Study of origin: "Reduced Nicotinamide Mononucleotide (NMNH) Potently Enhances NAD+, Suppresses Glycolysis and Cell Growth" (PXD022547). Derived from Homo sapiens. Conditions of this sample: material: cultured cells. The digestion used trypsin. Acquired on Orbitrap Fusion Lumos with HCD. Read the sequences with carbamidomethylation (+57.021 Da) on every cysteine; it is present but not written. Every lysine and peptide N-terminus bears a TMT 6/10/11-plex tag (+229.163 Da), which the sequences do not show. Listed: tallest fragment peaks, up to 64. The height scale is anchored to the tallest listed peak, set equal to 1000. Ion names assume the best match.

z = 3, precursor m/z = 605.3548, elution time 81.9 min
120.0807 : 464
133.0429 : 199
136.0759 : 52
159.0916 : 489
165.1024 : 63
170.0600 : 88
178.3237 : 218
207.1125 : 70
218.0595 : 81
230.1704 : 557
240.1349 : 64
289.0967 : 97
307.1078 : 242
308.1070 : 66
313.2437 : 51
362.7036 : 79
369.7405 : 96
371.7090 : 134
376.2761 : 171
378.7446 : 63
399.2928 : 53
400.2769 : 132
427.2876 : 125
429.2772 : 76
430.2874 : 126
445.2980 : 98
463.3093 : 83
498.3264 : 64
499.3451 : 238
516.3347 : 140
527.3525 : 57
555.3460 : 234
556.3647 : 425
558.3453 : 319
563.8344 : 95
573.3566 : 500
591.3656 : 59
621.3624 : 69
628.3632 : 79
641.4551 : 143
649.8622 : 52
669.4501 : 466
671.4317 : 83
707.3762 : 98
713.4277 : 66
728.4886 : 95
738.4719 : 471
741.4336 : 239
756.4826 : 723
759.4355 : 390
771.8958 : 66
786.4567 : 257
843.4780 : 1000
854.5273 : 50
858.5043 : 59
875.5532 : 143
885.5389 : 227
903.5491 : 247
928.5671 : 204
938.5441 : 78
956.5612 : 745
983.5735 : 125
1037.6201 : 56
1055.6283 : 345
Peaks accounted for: none made
Candidate: unidentified